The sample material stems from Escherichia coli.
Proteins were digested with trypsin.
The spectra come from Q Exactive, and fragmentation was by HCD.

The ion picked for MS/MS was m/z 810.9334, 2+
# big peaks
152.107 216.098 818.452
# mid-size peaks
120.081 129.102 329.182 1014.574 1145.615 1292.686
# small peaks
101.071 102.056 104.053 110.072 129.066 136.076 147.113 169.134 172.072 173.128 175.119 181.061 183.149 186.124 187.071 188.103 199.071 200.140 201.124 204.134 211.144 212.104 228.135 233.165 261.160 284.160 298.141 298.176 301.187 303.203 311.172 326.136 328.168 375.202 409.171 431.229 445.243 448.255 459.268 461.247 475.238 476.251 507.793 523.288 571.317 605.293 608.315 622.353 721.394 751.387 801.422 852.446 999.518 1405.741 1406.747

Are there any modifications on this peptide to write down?
Yes, as follows: crotonylation on K6.

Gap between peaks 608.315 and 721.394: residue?
gap=113.079; residue=leucine or isoleucine (L/I); residue mass=113.084

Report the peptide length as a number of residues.
Residues: 13.

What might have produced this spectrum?
1. TNLFMK[Crotonyl]PIFSQAR (very high)

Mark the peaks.
818.452 is y7 | 216.098 is b2 | 329.182 is b3 | 1145.615 is y9 | 1014.574 is y8 | 1292.686 is y10 | 120.081 is Imm-F | 175.119 is y1 | 608.315 is y5 | 461.247 is y4 | 328.168 is internal MK[Crotonyl] | 475.238 is internal FMK[Crotonyl] | 476.251 is b4 | 801.422 is y7-17 | 200.140 is internal NL-28 | 507.793 is y8^2 | 311.172 is b3-18 | 375.202 is internal NLF | 233.165 is internal LF-28 | 448.255 is a4 | 228.135 is internal NL | 211.144 is internal PI | 721.394 is y6 | 261.160 is internal LF | 445.243 is internal PIFS | 199.071 is b2-17 | 101.071 is Imm-Q | 301.187 is a3 | 183.149 is internal PI-28 | 188.103 is a2 | 104.053 is Imm-M

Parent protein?
NADP-dependent malic enzyme (maeB, P76558), residues 427 to 439.

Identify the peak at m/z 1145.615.
m/z 1145.615, ion y9, the last 9 residues (MKPIFSQAR), charge 1+.

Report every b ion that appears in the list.
b2, b3 and b4.

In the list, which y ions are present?
y1, y4, y5, y6, y7, y8, y9 and y10.